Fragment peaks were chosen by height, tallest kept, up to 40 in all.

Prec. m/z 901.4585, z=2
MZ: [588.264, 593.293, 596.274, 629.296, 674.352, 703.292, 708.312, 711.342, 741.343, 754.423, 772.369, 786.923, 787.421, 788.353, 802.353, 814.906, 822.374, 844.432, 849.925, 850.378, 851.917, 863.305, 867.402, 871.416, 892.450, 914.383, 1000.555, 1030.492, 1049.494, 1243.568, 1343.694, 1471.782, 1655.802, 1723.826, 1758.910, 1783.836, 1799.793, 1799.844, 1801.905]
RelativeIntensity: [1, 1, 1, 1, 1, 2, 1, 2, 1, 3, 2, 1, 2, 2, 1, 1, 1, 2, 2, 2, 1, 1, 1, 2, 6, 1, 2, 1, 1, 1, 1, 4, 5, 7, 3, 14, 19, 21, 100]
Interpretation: NDTKEDVFVH[Carbamidomethyl]QTAIK (prob. 35%)
Precursor neutral mass: 1800.902 Da
Fragment assignments:
588.264: b5
703.292: b6
754.423: y6
786.923: y13++
787.421: y13++ M+1
802.353: b7
844.432: y14++
892.450: precursor-H2O++
1000.555: y8
1030.492: b9-H2O
1343.694: y11
1471.782: y12
1655.802: b14
1801.905: precursor

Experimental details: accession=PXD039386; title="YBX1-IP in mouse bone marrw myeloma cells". Organism of origin: Mus musculus. Sample conditions: material: bone marrow myeloma cells; treatment: immunoprecipitation with anti-YBX1 antibody; extract: YBX1 immunoprecipitate, in-gel trypsin digest. The proteins had been digested by trypsin. Spectra from Q Exactive HF, fragmentation method CID.